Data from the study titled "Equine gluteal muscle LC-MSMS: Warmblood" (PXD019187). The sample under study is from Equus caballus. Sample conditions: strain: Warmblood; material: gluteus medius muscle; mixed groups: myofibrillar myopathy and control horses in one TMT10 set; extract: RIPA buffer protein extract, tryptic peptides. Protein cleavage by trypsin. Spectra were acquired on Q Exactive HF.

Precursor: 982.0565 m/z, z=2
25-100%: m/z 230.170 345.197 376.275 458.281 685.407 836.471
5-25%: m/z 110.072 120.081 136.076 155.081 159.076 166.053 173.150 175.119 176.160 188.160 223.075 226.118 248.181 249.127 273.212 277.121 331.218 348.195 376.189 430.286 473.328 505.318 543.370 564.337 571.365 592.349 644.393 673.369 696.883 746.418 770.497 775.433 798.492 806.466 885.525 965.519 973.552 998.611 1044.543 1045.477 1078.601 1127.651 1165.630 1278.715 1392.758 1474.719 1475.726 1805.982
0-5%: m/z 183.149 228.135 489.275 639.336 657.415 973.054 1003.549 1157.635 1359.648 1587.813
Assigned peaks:
376.275: y1 +K[TMT6plex]
505.318: y2 +E
592.349: y3 +S
836.471: y5 +PF
965.519: y6 +E
1078.601: y7 +L
1165.630: y8 +S
1278.715: y9 +L
1392.758: y10 +N
696.883: y10^2+
345.197: b1 +[TMT6plex]-D
458.281: b2 +L
571.365: b3 +L
685.407: b4 +N
798.492: b5 +L
885.525: b6 +S
998.611: b7 +L
1127.651: b8 +E
430.286: a2
543.370: a3
657.415: a4
770.497: a5
973.054: p-H2O^2+
973.552: p-NH3^2+
228.135: internal LN
120.081: imm(F)
230.170: intact tag
Possible sequences:
#1 [TMT6plex]-DLLNLSLEPFSEK[TMT6plex]: 99%
PTMs: a TMT 6/10/11-plex tag on the N-terminus and a TMT 6/10/11-plex tag on K13
Molecular formula: C84[13C]8H149N17[15N]2O27
Precursor error: -4.8 ppm
Backbone bonds with an ion: 11 of 12
From protein: Protein-glutamine gamma-glutamyltransferase 2 (TGM2, F7DA17)
Position in protein: 528-540
Organism: Equus caballus
Probably mixed in: [TMT6plex]-TLNDELEIIEGMK[TMT6plex] (2+, m/z 982.04): y3 564.337, b4 673.369, y5 806.466, b7 1044.543, b8 1157.635, b12 1587.813